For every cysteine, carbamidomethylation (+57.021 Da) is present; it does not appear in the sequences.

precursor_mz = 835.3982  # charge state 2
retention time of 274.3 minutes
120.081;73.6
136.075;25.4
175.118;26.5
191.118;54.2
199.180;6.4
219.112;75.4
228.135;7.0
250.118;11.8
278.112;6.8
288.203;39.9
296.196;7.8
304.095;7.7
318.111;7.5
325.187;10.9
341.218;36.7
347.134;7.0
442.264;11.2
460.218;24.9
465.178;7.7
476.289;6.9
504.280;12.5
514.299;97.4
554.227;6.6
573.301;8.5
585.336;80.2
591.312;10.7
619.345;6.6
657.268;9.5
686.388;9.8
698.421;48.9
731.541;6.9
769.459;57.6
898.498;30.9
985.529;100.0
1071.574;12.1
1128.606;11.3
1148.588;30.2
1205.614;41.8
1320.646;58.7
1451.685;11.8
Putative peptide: FAMDGYSEALAPELR
Assignment confidence: 0.99
Runners-up: none found
Modifications: none | Calculated monoisotopic mass: 1668.7818 Da | Precursor error: +0.1 ppm | Intensity explained: 79% | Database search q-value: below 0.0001
Peak labels: 120.081 = immonium F, 136.075 = immonium Y, 175.118 = y1, 191.118 = a2, 219.112 = b2, 288.203 = y2, 304.095 = MDG internal, 318.111 = AMD internal, 465.178 = b4, 514.299 = y4, 585.336 = y5, 698.421 = y6, 769.459 = y7, 898.498 = y8, 985.529 = y9, 1148.588 = y10, 1205.614 = y11, 1320.646 = y12, 1451.685 = y13

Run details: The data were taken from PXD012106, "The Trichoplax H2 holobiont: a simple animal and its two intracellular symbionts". Taxon: Trichoplax sp. H2. The sample: material: whole animals. Enzyme used for proteolysis: trypsin. Acquisition details: instrument Q Exactive, fragmentation HCD.